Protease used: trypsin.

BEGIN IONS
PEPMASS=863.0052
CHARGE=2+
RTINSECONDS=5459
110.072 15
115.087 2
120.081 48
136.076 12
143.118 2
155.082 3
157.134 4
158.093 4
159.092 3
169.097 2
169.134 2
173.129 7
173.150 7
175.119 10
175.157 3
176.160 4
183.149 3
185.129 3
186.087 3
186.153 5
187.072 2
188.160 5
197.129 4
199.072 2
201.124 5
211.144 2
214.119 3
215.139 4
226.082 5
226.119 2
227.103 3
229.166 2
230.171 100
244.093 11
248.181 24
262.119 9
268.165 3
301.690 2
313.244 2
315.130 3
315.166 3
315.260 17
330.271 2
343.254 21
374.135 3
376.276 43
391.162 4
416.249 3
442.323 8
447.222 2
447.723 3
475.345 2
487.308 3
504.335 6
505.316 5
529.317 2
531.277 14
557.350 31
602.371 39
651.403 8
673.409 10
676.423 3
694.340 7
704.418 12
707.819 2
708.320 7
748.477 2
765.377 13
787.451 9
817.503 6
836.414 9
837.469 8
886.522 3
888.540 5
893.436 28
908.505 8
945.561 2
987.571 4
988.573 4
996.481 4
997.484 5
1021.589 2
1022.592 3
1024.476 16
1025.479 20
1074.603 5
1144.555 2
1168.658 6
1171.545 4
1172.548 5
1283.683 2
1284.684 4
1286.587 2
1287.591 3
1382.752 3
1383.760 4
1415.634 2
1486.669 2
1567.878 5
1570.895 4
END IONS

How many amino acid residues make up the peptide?
Residue count: 11.

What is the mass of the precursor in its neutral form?
Result 1723.996 Da; calc: (m/z − 1.00728) × 2.

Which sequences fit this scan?
(+229.16)-IVDFLAGEFQK(+229.16), 99%

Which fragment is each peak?
imm(F) (120.08), whole tag (230.17), a1 (315.26), b1 (343.25), y1 (376.28), b2 (442.32), int DFLA (447.22), y2-NH3 (487.31), y2 (504.34), b3 (557.35), y3 (651.40), a4 (676.42), b4 (704.42), b5 (817.50), y5 (837.47), b6 (888.54), y6 (908.51), b7 (945.56), y7 (1021.59), y7 13C (1022.59), b8 (1074.60), y8 (1168.66), y9 (1283.68), y9 13C (1284.68), y10 (1382.75), y10 13C (1383.76)
Probable co-eluting peptide: (+229.16)-WDYAAGMFNEAITVNAPEK(+229.16) [z=3] - y2 (505.32), b2 (531.28), y3 (602.37), y4 (673.41), b3 (694.34), b4 (765.38), y5 (787.45), b5 (836.41), y6 (886.52), b6 (893.44), y7 (987.57), b7 (1024.48), b8 (1171.55)